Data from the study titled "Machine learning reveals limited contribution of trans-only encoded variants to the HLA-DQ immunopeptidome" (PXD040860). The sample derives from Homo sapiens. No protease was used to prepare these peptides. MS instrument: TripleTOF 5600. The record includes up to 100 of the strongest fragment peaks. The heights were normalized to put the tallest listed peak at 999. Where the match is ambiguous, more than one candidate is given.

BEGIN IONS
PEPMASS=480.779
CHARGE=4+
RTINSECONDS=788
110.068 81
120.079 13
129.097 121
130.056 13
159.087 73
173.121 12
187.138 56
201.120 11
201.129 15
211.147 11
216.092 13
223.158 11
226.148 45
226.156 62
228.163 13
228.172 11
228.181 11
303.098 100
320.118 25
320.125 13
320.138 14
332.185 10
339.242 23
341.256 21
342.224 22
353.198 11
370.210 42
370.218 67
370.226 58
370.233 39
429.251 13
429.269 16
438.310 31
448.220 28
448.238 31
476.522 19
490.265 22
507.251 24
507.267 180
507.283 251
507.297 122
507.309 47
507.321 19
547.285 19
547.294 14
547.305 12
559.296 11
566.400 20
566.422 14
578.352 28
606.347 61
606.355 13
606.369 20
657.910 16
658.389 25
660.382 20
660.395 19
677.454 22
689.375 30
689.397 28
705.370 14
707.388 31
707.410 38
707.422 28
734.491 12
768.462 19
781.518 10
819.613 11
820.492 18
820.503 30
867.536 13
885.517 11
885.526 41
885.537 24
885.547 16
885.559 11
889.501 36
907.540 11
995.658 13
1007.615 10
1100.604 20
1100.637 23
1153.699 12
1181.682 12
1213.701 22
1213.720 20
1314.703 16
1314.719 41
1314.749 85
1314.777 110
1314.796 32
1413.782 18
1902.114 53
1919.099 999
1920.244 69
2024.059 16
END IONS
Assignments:
b(2)-NH3^2	120.079
y(3)-NH3^2	216.092
a(2)	228.181
y(2)	320.125
int. PKI	339.242
int. KIV	341.256
a(3)	342.224
b(3)-NH3	353.198
b(3)	370.218
int. PKIV	438.310
y(3)	448.220
p-NH3^4	476.522
b(4)-NH3	490.265
b(4)	507.283
y(8)^2	507.297
y(4)	547.285
int. PKIVK	566.400
a(5)	578.352
b(5)	606.347
y(5)	660.382
b(6)-H2O	689.375
b(6)	707.388
y(12)^2	707.410
b(7)	820.492
y(7)-H2O	867.536
y(7)	885.517
b(8)-H2O	889.501
b(8)	907.540
y(9)	1100.604
y(10)	1213.701
y(11)	1314.749
y(12)	1413.782
Candidate: RVNHVTLSQPKIVKWD
How sure: very high
Calculated mass: 1919.0741 Da
Intensity explained: 28%
Backbone bonds with an ion: 11 of 15
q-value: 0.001
Species: Homo sapiens
Stretches of unproven order: R1-N3, P10-K11, W15-D16